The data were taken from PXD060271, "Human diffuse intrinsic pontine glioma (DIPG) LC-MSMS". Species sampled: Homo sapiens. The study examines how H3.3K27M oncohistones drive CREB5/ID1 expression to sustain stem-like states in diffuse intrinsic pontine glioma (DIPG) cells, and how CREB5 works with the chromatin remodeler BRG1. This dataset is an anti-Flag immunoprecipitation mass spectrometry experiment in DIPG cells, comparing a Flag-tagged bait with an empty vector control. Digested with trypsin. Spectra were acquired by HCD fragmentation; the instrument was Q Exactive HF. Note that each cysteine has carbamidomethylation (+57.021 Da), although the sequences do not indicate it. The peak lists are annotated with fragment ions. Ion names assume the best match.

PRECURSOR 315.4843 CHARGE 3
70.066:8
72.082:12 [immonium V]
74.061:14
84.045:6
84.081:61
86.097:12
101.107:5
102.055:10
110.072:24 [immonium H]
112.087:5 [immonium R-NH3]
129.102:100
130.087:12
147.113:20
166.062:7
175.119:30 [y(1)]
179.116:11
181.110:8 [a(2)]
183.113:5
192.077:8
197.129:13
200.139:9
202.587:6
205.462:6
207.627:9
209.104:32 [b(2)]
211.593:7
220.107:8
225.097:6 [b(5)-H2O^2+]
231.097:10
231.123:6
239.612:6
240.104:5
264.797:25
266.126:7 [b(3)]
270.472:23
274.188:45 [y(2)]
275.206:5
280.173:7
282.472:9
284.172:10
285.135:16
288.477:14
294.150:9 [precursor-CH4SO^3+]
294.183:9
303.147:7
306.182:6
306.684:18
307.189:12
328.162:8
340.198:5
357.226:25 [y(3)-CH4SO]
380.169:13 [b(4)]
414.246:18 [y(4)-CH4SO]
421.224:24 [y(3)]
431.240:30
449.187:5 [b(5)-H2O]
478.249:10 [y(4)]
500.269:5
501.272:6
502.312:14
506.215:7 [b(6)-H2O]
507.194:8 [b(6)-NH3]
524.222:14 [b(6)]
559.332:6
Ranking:
- AHGNSGM[Oxidation]VR (0.99)
Mods: oxidation on M7
Molecular formula: C36H61N15O13S
Calculated mass: 943.4294 Da
Intensity explained: 33%
Bond coverage: 7 of 8
Observed mass: 943.431 Da